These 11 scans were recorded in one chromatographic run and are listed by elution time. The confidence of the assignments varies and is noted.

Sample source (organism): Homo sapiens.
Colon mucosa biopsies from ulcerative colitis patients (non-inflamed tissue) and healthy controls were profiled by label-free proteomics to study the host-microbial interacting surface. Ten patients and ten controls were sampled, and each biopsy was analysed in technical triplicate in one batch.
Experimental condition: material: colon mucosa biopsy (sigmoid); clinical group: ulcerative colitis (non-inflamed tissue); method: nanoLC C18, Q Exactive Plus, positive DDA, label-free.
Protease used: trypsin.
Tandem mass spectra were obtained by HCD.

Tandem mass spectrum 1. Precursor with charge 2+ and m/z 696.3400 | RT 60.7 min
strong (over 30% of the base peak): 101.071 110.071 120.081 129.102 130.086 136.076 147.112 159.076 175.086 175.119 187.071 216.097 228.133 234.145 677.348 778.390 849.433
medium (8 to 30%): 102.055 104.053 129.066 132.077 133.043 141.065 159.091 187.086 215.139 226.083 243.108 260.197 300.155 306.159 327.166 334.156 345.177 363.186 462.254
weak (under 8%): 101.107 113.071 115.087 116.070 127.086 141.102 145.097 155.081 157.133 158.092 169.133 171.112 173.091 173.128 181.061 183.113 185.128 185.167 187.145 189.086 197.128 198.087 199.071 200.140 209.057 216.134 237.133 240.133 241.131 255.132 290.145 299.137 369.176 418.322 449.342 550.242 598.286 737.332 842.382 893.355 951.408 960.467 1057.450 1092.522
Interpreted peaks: y1 +K 147.112; y2 +S 234.145; y3 +E 363.186; y4 +V 462.254; y6 +SQ 677.348; y7 +T 778.390; y8 +A 849.433; y10 +N[Deamidated]Q 1092.522; b2 +DA 187.071; b3 +L 300.155; y1-H2O 129.102; y1-NH3 130.086; y2-H2O 216.134; y3-H2O 345.177; y9-NH3 960.467; a2 159.076; imm. Q 101.071; imm. K 101.107; imm. E 102.055
ID: DALN[Deamidated]QATSQVESK
Match confidence: 0.60
Alternative assignments: DALNQ[Deamidated]ATSQVESK 0.20; DALNQATSQVESK as its M+1 isotope 0.10

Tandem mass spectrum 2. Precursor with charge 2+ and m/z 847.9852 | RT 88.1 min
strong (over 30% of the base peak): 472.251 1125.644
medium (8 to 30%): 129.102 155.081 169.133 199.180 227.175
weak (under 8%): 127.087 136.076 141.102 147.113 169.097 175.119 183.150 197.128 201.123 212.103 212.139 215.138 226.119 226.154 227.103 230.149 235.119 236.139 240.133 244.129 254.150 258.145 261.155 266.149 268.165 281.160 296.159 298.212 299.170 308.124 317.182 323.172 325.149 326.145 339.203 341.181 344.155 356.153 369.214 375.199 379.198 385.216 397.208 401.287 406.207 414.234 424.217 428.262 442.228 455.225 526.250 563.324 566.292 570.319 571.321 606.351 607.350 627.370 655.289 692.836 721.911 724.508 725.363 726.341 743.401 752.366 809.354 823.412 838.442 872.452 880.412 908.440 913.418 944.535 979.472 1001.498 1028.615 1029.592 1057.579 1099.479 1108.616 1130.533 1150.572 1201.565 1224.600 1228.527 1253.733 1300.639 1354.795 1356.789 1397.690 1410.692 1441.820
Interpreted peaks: y1 +R 175.119; y3 +LI 401.287; y6 +PII 724.508; y10 1125.644; y10++ 563.324; y11 +K 1253.733; y11++ 627.370; y12 +T 1354.795; y13 +S 1441.820; b2 +GP 155.081; b3 +V 254.150; b4 +S 341.181; b5 +T 442.228; b6 +K 570.319; y10-NH3 1108.616; b3-H2O 236.139; b4-H2O 323.172; b5-H2O 424.217; b9-H2O++ 397.208; b11-NH3++ 526.250; a2 127.087; a3 226.154; a5 414.234; internal-STK-H2O 299.170; internal-STK 317.182
ID: GPVSTKPGSC[Carbamidomethyl]PIILIR
Match confidence: 0.99
Modified residues: carbamidomethylation on C10

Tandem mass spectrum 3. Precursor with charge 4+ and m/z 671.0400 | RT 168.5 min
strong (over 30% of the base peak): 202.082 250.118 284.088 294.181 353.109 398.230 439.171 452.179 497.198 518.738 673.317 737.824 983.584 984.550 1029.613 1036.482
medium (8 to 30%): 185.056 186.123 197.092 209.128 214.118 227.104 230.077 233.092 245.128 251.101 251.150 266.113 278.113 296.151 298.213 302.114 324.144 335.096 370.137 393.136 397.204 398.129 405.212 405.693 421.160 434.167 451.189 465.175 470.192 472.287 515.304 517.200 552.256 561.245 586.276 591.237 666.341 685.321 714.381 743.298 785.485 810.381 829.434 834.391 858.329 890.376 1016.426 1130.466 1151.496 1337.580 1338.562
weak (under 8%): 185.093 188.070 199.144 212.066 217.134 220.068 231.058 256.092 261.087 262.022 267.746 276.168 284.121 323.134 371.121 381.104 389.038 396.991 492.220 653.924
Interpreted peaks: y2 +FK 294.181; y4 +YE 586.276; y5 +S 673.317; y6 +H 810.381; y6++ 405.693; y8 +PE 1036.482; y8++ 518.738; y9 +D 1151.496; y10 +W 1337.580; y11++ +H 737.824; y11+++ 492.220; y2-H2O 276.168; y3-H2O 405.212; b3-H2O 284.088; b4-H2O 398.129; b5-H2O 497.198; internal-HWD 439.171; internal-YDW 465.175; internal-EHSY 517.200; internal-DWIH 552.256; internal-PEHSYE 743.298
ID: EGDNVNYDWIHWDPEHSYEFK as its M+1 isotope
Match confidence: 0.90
Modified residues: none

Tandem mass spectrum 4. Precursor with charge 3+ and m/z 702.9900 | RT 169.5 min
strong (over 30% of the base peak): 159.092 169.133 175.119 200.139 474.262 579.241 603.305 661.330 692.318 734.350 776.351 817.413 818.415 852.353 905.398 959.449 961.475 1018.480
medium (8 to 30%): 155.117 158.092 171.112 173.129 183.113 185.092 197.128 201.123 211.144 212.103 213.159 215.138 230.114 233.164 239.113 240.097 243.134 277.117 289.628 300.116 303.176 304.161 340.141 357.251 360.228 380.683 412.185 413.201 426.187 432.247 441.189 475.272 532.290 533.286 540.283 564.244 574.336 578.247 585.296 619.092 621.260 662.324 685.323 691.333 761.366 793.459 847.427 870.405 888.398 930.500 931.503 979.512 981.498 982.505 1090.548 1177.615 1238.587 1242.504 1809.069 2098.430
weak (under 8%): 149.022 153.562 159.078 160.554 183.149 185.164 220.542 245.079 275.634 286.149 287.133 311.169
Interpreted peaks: y1 +R 175.119; y2 +E 304.161; y4 +GI 474.262; y5 +E 603.305; y6 +M 734.350; y7 +L 847.427; y8 +N 961.475; y1-NH3 158.092; y2-H2O 286.149; y2-NH3 287.133; y5-H2O 585.296; b2-H2O 239.113; b2-NH3 240.097; b4-H2O 441.189; b5-H2O 578.247; b5-H2O++ 289.628; b6-H2O 691.333; b6-NH3 692.318; b7-NH3 852.353; b7-H2O++ 426.187; b9-H2O++ 564.244; b10-NH3 1242.504; b10-H2O++ 621.260; internal-GI 171.112; internal-IE-CO 215.138; internal-IE 243.134; internal-FE 277.117; internal-AMH 340.141
ID: QQAMHLC[Carbamidomethyl]FENLMEGIER as its M+1 isotope
Match confidence: 0.90
Modified residues: carbamidomethylation on C7

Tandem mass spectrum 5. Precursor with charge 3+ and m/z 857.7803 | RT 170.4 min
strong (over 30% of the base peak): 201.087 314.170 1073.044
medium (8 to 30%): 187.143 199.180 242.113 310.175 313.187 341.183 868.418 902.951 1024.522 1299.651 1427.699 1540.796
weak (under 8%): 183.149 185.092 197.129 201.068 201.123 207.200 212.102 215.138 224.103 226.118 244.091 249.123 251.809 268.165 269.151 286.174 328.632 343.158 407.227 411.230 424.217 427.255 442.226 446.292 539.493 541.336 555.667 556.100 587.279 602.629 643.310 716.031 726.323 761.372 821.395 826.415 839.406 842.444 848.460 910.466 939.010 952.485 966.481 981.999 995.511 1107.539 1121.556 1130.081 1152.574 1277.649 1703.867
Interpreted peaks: y2 +YK 310.175; y5 +GFE 643.310; y7 +PQ 868.418; y8 +R 1024.522; y9 +Q 1152.574; y10 +F 1299.651; y11 +Q 1427.699; y12 +L 1540.796; y13 +Y 1703.867; y14++ +T 902.951; y15++ +V 952.485; y18++ +PSG 1073.044; b2 +AE 201.087; b3 +L 314.170; b4 +L 427.255; a3 286.174; internal-PS 185.092; internal-VT 201.123; internal-PSG-H2O 224.103; internal-PQ 226.118; internal-PSG 242.113; internal-PSGV 341.183; internal-PSGVT 442.226
ID: AELLPSGVTYLQFQRPQGFEYK
Match confidence: 0.99
Modified residues: none

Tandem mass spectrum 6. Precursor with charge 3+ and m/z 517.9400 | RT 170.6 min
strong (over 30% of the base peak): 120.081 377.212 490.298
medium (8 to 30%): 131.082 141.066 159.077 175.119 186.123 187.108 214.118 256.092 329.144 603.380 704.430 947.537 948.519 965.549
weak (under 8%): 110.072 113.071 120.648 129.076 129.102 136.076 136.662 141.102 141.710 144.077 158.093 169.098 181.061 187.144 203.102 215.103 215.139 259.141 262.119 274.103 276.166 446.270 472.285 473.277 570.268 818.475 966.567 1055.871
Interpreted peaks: y1 +R 175.119; y2 +T 276.166; y3 +T 377.212; y4 +L 490.298; y5 +I 603.380; y6 +T 704.430; y7 +N 818.475; y8 +F 965.549; b2 +GT 159.077; b3 +D 274.103; y1-NH3 158.093; y2-NH3 259.141; y4-H2O 472.285; y8-H2O 947.537; y8-NH3 948.519; b2-H2O 141.066; b3-H2O 256.092; a2 131.082; internal-DV-CO 187.108; internal-TI-CO 187.144; internal-TT 203.102; internal-DV 215.103; internal-TI 215.139; internal-FN 262.119; imm. F 120.081
ID: GTDVN[Deamidated]VFNTILTTR
Match confidence: 0.90
Alternative assignments: GTDVNVFNTILTTR as its M+1 isotope 0.05
Modified residues: deamidation on N5

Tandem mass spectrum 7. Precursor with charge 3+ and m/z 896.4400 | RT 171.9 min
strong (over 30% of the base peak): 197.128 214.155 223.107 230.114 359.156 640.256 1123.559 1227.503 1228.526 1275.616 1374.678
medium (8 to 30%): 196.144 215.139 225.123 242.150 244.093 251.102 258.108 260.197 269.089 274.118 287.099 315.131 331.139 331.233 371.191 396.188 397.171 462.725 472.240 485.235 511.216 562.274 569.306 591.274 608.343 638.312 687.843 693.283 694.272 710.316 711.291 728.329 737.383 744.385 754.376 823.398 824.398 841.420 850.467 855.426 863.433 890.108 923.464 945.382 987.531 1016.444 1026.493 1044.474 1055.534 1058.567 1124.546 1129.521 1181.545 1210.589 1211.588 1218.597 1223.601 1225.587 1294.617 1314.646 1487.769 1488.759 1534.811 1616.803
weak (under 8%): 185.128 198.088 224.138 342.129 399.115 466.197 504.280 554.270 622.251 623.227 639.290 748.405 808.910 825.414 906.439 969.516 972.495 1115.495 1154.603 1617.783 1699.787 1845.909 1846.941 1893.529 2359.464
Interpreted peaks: y2 +LK 260.197; y3 +A 331.233; y5 +NY 608.343; y6 +E 737.383; y7 +L 850.467; y8 +H 987.531; y9 +A 1058.567; y10 +C[Carbamidomethyl] 1218.597; y11 +G 1275.616; y11++ 638.312; y12 +V 1374.678; y12++ 687.843; y13 +I 1487.769; y13++ 744.385; y14 +E 1616.803; y14++ 808.910; y16 +TQ 1845.909; y16++ 923.464; b2 +QL 242.150; b7 728.329; b8 +I 841.420; b16 1699.787; y8-H2O 969.516; b2-H2O 224.138; b2-NH3 225.123; b4-H2O 396.188; b4-NH3 397.171; b5-NH3 511.216; b6-NH3 640.256; b7-H2O 710.316; b7-NH3 711.291; b8-H2O 823.398; b11-H2O 1181.545; b12-H2O 1294.617; a2 214.155; prec-H2O+++ 890.108; internal-AI 185.128; internal-IT-H2O 197.128; internal-IT 215.139; internal-TQ 230.114; internal-NE 244.093; internal-QE 258.108; internal-GDN 287.099; internal-NEA 315.131; internal-TQE 359.156; internal-QEI 371.191; internal-ITQE 472.240; b8-H2O M+1 824.398
ID: QLGDNEAITQEIVGC[Carbamidomethyl]AHLENYALK as its M+1 isotope
Match confidence: 0.90
Modified residues: carbamidomethylation on C15
Apparently also in the isolation window: SWGIGAPSSVNPGYC[Carbamidomethyl]VSLTSSTGFQK/3 at m/z 896.43, with b2 274.118; b3 331.139; y7 754.376; y8 855.426; y10 1055.534; y11 1154.603; b13 1210.589

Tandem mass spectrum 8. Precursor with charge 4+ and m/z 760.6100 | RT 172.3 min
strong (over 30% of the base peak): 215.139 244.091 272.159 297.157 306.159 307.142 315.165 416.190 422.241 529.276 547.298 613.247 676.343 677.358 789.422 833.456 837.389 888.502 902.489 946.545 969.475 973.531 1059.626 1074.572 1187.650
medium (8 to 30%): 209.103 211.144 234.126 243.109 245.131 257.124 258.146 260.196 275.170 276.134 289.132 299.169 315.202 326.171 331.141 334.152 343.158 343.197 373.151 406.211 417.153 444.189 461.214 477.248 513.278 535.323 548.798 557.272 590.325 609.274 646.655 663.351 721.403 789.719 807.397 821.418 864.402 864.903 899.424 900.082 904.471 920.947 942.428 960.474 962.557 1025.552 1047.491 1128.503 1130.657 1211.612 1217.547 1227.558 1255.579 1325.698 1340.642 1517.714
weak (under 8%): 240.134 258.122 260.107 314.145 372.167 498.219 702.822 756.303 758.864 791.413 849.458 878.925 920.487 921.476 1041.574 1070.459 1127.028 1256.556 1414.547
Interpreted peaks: y2 +LK 260.196; y5 +C[Carbamidomethyl]QQ 676.343; y6 +L 789.422; y7 +V 888.502; y8 +H 1025.552; y8++ 513.278; y9++ +A 548.798; y10 +D 1211.612; y17++ 1047.491; y20++ +SLC[Carbamidomethyl] 1227.558; y24+++ 942.428; b2 +TL 215.139; b3 +G 272.159; b4 +A 343.197; b5 +W 529.276; a4 315.202; internal-GSL-H2O 240.134; internal-GSL 258.146; internal-WGS 331.141; internal-GAWG 372.167; internal-C[Carbamidomethyl]QQ 417.153
ID: TLGAWGSLC[Carbamidomethyl]N[Deamidated]SHWDIEDAHVLC[Carbamidomethyl]QQLK
Match confidence: 0.55
Alternative assignments: TLGAWGSLC[Carbamidomethyl]NSHWDIEDAHVLC[Carbamidomethyl]QQLK as its M+1 isotope 0.45

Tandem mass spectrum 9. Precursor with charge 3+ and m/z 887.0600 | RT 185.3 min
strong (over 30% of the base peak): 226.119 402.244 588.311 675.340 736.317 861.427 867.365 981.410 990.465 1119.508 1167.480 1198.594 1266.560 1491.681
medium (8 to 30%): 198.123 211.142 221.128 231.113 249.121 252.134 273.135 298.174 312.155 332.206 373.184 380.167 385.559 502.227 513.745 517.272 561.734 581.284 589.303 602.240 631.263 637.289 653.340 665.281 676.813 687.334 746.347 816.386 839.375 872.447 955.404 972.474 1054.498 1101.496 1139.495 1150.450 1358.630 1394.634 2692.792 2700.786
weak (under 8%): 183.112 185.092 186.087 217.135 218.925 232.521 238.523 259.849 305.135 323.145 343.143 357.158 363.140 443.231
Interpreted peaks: y3 +LNR 402.244; y4 +D 517.272; y5 +A 588.311; y6 +S 675.340; y7 +W 861.427; y8 +E 990.465; y9 +E 1119.508; y10 +F 1266.560; y11 +Q 1394.634; y12 +P 1491.681; y12++ 746.347; y13++ +W 839.375; b2 +AN 186.087; b3 +H 323.145; b4 +G 380.167; b7 +PGM 665.281; b8 +A 736.317; b9 +M 867.365; b10 +N 981.410; b11 +W 1167.480; y9-H2O 1101.496; b3-H2O 305.135; b4-NH3 363.140; b11-NH3 1150.450; a7 637.289; internal-PQ-CO 198.123; internal-PQ 226.119; internal-GPGM 343.143; internal-PGMA 357.158; internal-PQF 373.184; internal-PQFE 502.227; internal-PGMAMN 602.240
ID: ANHGPGMAMNWPQFEEWSADLNR as its M+1 isotope
Match confidence: 0.90
Modified residues: none

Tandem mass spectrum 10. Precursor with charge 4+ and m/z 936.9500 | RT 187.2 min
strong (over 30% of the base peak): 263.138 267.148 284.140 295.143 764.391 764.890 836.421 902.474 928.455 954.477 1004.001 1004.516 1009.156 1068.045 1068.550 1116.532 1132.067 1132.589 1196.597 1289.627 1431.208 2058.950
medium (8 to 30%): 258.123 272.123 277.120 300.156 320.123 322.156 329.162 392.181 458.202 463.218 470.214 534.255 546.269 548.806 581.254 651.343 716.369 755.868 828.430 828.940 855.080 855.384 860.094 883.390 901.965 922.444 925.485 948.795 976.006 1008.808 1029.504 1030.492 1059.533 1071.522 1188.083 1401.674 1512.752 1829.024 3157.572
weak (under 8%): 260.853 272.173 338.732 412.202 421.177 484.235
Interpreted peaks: y2 +PR 272.173; y8 828.430; y9 +P 925.485; y12++ +YGR 651.343; y14++ +PE 764.391; y16++ +FK 901.965; y18++ +GF 1004.001; y19++ +Q 1068.045; y20++ +Q 1132.067; y21++ +E 1196.597; y22++ +W 1289.627; y22+++ 860.094; y24++ +PW 1431.208; y24+++ 954.477; y25++ +Y 1512.752; y25+++ 1008.808; b2 +YV 263.138; b3 +E 392.181; b4 +A 463.218; b5 +A 534.255; b7 +WY 883.390; y14-NH3++ 755.868; y19-NH3++ 1059.533; y21-NH3++ 1188.083; internal-EAA 272.123; internal-VEA 300.156; internal-AAW 329.162; internal-EAAW 458.202; internal-PWWEQQ 855.384; y14++ M+1 764.890; y16++ M+1 902.474; y19++ M+1 1068.550
ID: YVEAAWYPWWEQQGFFKPEYGRPNVSAANPR as its M+1 isotope
Match confidence: 0.90
Modified residues: none

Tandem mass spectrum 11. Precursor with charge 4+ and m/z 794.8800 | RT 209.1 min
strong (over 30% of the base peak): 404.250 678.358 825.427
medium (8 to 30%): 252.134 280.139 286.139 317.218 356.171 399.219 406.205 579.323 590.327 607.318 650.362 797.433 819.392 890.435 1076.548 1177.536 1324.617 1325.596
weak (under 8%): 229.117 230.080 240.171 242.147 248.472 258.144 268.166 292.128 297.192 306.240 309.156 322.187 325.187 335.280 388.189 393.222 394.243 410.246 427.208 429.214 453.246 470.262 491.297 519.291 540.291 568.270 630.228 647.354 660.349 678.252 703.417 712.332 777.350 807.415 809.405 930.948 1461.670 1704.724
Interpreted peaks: y3 +LGK 317.218; y4 +S 404.250; y5 +W 590.327; y6 +L 703.417; y10 1177.536; y11 +F 1324.617; y12 +H 1461.670; y15 +GDA 1704.724; b3 +DGL 286.139; b4 +L 399.219; b5 +A 470.262; b6 +H 607.318; b7 +A 678.358; b8 +F 825.427; b11 +PPG 1076.548; b7-H2O 660.349; b8-H2O 807.415; a3 258.144; a6 579.323; a7 650.362; a8 797.433; internal-PPG 252.134; internal-PGI 268.166; internal-AHA 280.139; internal-PGPG 309.156; internal-LAH 322.187; internal-GPGI 325.187; internal-HAF 356.171; internal-LAHA 393.222; internal-PPGPG 406.205; internal-AHAF 427.208; internal-ELW 429.214; internal-PPGPGI 519.291
ID: DGLLAHAFPPGPGIQ[Deamidated]GDAHFDDDELWSLGK
Match confidence: 0.50
Alternative assignments: DGLLAHAFPPGPGIQGDAHFDDDELWSLGK as its M+1 isotope 0.45